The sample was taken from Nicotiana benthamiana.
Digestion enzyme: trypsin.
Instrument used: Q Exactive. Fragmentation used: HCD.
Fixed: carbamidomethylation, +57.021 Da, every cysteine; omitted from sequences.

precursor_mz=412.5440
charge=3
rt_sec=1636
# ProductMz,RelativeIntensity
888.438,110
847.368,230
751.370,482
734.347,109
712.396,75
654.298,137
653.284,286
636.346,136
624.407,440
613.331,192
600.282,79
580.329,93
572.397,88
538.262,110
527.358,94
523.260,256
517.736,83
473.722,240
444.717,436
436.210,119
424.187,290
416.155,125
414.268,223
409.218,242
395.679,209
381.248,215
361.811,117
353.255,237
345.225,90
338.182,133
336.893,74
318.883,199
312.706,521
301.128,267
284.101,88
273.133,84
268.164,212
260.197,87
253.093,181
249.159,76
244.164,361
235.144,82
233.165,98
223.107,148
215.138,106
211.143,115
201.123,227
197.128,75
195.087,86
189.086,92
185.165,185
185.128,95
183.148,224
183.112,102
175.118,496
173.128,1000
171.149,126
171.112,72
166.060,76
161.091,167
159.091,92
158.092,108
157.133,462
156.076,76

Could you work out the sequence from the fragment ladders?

The uncharged mass of the precursor at m/z 412.5440 (3+) is 1234.610 Da.

y series (read from the C-terminus; start 19.018, water plus a proton):
y1 175.118: +156.100 = R
y2 338.182: +163.064 = Y
y3 409.218: +71.036 = A
y4 523.260: +114.042 = N
y5 636.346: +113.086 = L/I
y6 751.370: +115.024 = D
y7 888.438: +137.068 = H
From the final y ion to the whole peptide (MH+): 347.18 = a gap that this step does not resolve

Series: b; read from: N-terminus; start: a proton (1.007):
b2 185.128: +184.121 = possibly A + L/I (order not shown)
b 600.282: +415.154 = a gap that this step does not resolve

From b 185.128, y 888.438 and the neutral mass: 163.06 = Y

Reading, N- to C-terminus: [184.121 Da]YHDLNAYR (unresolved stretches are given as masses). L = Leu or Ile.

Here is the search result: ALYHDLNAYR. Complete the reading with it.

- AL: calculated 184.121, observed 184.121
Calculated mass 1234.609 Da; observed 1234.610 Da.

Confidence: 90%
Other candidates: AIYHDLNAYR 5%
Interpreted peaks, assuming the first: 157.13 (a2); 158.09 (y1-NH3); 175.12 (y1); 185.13 (b2); 338.18 (y2); 409.22 (y3); 416.16 (internal YHD); 436.21 (y7-NH3(2+)); 444.72 (y7(2+)); 517.74 (y8-NH3(2+)); 523.26 (y4); 600.28 (b5); 636.35 (y5); 734.35 (y6-NH3); 751.37 (y6); 888.44 (y7)